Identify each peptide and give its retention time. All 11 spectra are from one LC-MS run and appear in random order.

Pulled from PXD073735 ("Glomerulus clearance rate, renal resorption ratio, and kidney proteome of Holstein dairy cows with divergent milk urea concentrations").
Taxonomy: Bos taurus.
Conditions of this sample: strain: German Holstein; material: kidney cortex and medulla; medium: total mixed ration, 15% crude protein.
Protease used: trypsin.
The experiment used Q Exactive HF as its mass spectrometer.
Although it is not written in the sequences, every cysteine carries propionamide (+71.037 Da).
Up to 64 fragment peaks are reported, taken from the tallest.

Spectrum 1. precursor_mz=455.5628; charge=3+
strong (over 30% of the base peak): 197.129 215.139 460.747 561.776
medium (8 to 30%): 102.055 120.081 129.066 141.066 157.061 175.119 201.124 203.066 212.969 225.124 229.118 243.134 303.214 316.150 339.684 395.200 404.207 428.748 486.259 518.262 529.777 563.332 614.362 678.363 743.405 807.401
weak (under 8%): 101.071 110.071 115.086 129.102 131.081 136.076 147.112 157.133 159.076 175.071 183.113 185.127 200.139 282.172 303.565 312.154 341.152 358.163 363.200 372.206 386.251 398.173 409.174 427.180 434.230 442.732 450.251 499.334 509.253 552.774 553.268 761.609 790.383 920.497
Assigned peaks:
175.119	y1 +R
303.214	y2 +K
450.251	y3 +M(ox)
563.332	y4 +L
282.172	y4²⁺
678.363	y5 +D
339.684	y5²⁺
807.401	y6 +E
404.207	y6²⁺
920.497	y7 +L
460.747	y7²⁺
518.262	y8²⁺ +D
561.776	y9²⁺ +S
243.134	b2 +EL
386.251	y3-CH4SO
499.334	y4-CH4SO
614.362	y5-CH4SO
743.405	y6-CH4SO
790.383	y6-NH3
372.206	y6-CH4SO²⁺
395.200	y6-H2O²⁺
428.748	y7-CH4SO²⁺
486.259	y8-CH4SO²⁺
509.253	y8-H2O²⁺
529.777	y9-CH4SO²⁺
552.774	y9-H2O²⁺
553.268	y9-NH3²⁺
225.124	b2-H2O
312.154	b3-H2O
427.180	b4-H2O
102.055	a1
215.139	a2
434.230	prec-CH4SO³⁺
175.071	SD-CO internal
183.113	LS-H2O internal
201.124	LS internal
203.066	SD internal
229.118	DL internal
316.150	LSD internal
358.163	DLE internal
ID: ELSDLEDLM(ox)KR
Match probability: 99%
RT (min): 47.0

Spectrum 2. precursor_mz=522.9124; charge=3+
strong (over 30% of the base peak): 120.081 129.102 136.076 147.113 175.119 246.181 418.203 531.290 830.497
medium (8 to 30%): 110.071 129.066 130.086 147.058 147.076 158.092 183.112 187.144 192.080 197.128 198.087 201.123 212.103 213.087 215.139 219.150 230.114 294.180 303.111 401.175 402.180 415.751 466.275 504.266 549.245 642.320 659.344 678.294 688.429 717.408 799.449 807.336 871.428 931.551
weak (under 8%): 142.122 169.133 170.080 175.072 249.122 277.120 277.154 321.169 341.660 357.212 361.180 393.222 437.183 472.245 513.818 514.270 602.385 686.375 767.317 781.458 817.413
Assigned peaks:
175.119	y1 +R
361.180	y3 +GE
418.203	y4 +G
531.290	y5 +I
659.344	y6 +Q
303.111	b2 +CQ
402.180	b3 +V
549.245	b4 +F
678.294	b5 +E
807.336	b6 +E
158.092	y1-NH3
401.175	y4-NH3
514.270	y5-NH3
642.320	y6-NH3
321.169	y6-H2O²⁺
871.428	y8-H2O
147.058	a1
120.081	imm F
ID: CQVFEETQIGGER
Match probability: 99%
Another precursor seems to contribute: LTLDKLDVK/2 at m/z 522.82, with y1 147.113, b2 215.139, y2 246.181, y5 602.385, y6 717.408, b7 799.449, y7 830.497
RT (min): 43.8

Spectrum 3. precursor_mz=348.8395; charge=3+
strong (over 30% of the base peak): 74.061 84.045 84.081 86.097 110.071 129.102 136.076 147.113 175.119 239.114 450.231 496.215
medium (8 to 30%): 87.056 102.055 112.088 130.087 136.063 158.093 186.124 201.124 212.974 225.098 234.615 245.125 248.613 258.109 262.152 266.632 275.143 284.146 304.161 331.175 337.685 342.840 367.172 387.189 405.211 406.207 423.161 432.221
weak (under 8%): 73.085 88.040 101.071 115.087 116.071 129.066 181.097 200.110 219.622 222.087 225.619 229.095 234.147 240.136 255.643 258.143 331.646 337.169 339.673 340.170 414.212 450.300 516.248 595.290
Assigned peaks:
175.119	y1 +R
262.152	y2 +S
450.231	y4 +TS
225.619	y4²⁺
339.673	y6²⁺ +EV
239.114	b2 +TH
367.172	b3 +Q
496.215	b4 +E
248.613	b4²⁺
595.290	b5 +V
158.093	y1-NH3
245.125	y2-NH3
331.175	y3-H2O
432.221	y4-H2O
74.061	a1
342.840	prec-H2O³⁺
201.124	VT internal
258.109	QE internal
84.045	imm E-H2O
101.071	imm Q
102.055	imm E
110.071	imm H
112.088	imm R-NH3
ID: THQEVTSSR
Match probability: 99%
RT (min): 8.0

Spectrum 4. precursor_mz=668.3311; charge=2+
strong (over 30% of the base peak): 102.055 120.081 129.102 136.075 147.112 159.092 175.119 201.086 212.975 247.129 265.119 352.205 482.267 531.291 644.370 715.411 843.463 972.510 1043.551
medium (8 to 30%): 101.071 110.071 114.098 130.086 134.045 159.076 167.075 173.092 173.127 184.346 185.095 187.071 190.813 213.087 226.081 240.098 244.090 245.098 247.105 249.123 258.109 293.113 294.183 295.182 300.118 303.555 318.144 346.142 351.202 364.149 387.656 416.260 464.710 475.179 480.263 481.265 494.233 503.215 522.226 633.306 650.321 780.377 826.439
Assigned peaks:
175.119	y1 +R
416.260	y3 +QL
531.291	y4 +D
644.370	y5 +L
715.411	y6 +A
843.463	y7 +Q
972.510	y8 +E
1043.551	y9 +A
293.113	b2 +EY
364.149	b3 +A
826.439	y7-NH3
346.142	b3-H2O
475.179	b4-H2O
102.055	a1
265.119	a2
101.071	imm Q
136.075	imm Y
ID: EYAEQALDQLR
Match probability: 99%
RT (min): 51.9

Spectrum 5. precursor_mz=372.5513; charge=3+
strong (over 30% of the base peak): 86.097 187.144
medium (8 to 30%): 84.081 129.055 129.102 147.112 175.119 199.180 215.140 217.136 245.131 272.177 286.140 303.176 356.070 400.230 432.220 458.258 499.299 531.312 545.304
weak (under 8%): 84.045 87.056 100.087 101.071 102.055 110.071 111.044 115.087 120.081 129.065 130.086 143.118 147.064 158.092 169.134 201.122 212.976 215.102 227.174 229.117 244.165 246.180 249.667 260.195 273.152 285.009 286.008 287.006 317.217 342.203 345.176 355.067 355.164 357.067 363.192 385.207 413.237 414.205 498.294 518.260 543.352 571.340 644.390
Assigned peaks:
175.119	y1 +R
303.176	y2 +Q
432.220	y3 +E
545.304	y4 +I
273.152	y4²⁺
345.176	b3 +TKD
458.258	b4 +L
571.340	b5 +I
158.092	y1-NH3
414.205	y3-H2O
543.352	a5
342.203	DLI internal
84.045	imm E-H2O
84.081	imm K-NH3
86.097	imm L/I
101.071	imm Q
102.055	imm E
ID: TKDLIIEQR
Match probability: 99%
RT (min): 30.2

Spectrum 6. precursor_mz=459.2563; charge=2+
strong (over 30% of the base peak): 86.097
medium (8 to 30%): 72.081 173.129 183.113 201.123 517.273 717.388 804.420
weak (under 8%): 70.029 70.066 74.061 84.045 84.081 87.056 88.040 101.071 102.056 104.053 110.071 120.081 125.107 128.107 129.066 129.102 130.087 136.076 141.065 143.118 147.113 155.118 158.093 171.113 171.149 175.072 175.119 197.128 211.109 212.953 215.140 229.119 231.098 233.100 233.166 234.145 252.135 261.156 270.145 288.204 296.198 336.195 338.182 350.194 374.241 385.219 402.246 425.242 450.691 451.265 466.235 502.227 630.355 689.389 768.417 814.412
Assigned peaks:
175.119	y1 +R
288.204	y2 +L
402.246	y3 +N
517.273	y4 +D
630.355	y5 +L
717.388	y6 +S
804.420	y7 +S
201.123	b2 +LS
158.093	y1-NH3
385.219	y3-NH3
350.194	y6-H2O²⁺
183.113	b2-H2O
270.145	b3-H2O
173.129	a2
175.072	SS internal
229.119	LD internal
86.097	imm L/I
87.056	imm N
88.040	imm D
ID: LSSLDNLR
Match probability: 99%
RT (min): 37.1

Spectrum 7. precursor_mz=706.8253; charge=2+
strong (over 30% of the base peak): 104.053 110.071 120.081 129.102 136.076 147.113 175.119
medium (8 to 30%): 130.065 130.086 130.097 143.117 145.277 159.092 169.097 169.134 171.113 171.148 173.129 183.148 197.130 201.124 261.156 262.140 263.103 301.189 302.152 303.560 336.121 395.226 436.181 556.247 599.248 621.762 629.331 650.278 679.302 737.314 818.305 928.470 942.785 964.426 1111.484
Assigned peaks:
147.113	y1 +K
262.140	y2 +D
436.181	y3 +C
599.248	y4 +Y
964.426	y7 +DLH
1111.484	y8 +F
556.247	y8²⁺
621.762	y9²⁺ +M
650.278	y10²⁺ +G
171.113	b2 +LG
302.152	b3 +M
129.102	y1-H2O
130.086	y1-NH3
143.117	a2
263.103	FD internal
104.053	imm M
110.071	imm H
120.081	imm F
136.076	imm Y
ID: LGMFDLHYCDK
Match probability: 90%
RT (min): 61.0

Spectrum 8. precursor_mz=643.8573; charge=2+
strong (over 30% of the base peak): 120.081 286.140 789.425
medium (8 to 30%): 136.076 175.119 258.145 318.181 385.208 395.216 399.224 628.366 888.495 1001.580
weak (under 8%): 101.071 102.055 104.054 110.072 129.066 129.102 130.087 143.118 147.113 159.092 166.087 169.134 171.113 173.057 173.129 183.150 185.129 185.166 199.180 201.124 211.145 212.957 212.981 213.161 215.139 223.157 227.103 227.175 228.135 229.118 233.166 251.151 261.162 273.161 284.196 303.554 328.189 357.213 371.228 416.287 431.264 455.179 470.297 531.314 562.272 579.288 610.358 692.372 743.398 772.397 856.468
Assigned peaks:
175.119	y1 +R
579.288	y4 +FQE
692.372	y5 +I
789.425	y6 +P
395.216	y6²⁺
888.495	y7 +V
1001.580	y8 +I
173.057	b2 +DG
286.140	b3 +L
399.224	b4 +I
772.397	y6-NH3
258.145	a3
371.228	a4
143.118	GL-CO internal
171.113	GL internal
183.150	PI-CO internal
185.166	IV-CO internal
199.180	LI-CO internal
211.145	PI internal
213.161	IV internal
227.175	LI internal
233.166	IF-CO internal
261.162	IF internal
284.196	GLI internal
101.071	imm Q
102.055	imm E
120.081	imm F
ID: DGLIVPIFQER
Match probability: 99%
RT (min): 80.2

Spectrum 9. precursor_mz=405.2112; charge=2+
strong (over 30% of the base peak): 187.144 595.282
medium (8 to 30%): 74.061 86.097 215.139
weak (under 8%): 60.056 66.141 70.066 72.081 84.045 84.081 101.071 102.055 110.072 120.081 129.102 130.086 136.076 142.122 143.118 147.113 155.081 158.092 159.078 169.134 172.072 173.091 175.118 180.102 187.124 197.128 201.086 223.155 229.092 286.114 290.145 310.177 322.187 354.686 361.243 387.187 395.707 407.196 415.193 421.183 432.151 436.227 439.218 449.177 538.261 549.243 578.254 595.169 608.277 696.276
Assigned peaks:
147.113	y1 +K
310.177	y2 +Y
538.261	y5 +GGN
595.282	y6 +G
354.686	y7²⁺ +L
215.139	b2 +TL
129.102	y1-H2O
130.086	y1-NH3
407.196	y3-NH3
578.254	y6-NH3
197.128	b2-H2O
74.061	a1
187.144	a2
172.072	GN internal
229.092	GGN internal
286.114	GGGN internal
84.081	imm K-NH3
86.097	imm L/I
136.076	imm Y
ID: TLGGGNYK
Match probability: 99%
RT (min): 14.1

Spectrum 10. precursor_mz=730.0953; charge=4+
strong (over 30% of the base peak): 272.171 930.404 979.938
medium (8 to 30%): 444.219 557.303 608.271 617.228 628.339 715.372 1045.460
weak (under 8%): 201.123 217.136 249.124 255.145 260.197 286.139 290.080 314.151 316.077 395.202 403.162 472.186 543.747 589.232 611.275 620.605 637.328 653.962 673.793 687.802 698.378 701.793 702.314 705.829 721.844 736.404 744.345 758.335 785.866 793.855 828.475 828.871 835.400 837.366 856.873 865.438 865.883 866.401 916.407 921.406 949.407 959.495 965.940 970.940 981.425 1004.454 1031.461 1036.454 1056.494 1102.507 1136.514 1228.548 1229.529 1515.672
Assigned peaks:
272.171	y2 +PR
444.219	y4 +GD
557.303	y5 +L
628.339	y6 +A
715.372	y7 +S
959.495	y9 +MI
290.080	b2 +CD
403.162	b3 +L
1004.454	b8
1228.548	b10 +SH
701.793	b11²⁺ +C
1515.672	b12 +L
758.335	b12²⁺
793.855	b13²⁺ +A
837.366	b14²⁺ +S
865.883	b15²⁺ +G
930.404	b16²⁺ +E
620.605	b16³⁺
979.938	b17²⁺ +V
1045.460	b18²⁺ +M
255.145	y2-NH3
472.186	b4-H2O
856.873	b15-H2O²⁺
921.406	b16-H2O²⁺
970.940	b17-H2O²⁺
1036.454	b18-H2O²⁺
1136.514	b20-H2O²⁺
201.123	LS internal
286.139	GEV internal
ID: CDLSYLHTSHCLASGEVMISALGDPR
Match probability: 99%
RT (min): 70.2

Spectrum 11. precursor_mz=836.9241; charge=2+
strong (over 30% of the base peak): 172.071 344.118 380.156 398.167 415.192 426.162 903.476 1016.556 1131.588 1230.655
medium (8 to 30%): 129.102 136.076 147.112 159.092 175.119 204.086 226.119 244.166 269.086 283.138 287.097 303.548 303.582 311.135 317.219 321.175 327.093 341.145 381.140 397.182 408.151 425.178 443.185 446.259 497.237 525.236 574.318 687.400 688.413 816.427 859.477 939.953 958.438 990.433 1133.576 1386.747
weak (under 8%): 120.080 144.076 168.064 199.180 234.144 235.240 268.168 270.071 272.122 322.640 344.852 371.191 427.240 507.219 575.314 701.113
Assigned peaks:
147.112	y1 +K
317.219	y3 +GL
446.259	y4 +E
574.318	y5 +Q
687.400	y6 +L
903.476	y8 +SE
1016.556	y9 +I
1131.588	y10 +D
1230.655	y11 +V
1386.747	y13 +GV
172.071	b2 +NG
287.097	b3 +D
344.118	b4 +G
443.185	b5 +V
129.102	y1-H2O
269.086	b3-H2O
270.071	b3-NH3
327.093	b4-NH3
425.178	b5-H2O
426.162	b5-NH3
525.236	b6-NH3
144.076	a2
415.192	a5
272.122	DGV internal
371.191	ELQ internal
ID: NGDGVVDISELQEGLK
Match probability: 99%
RT (min): 69.0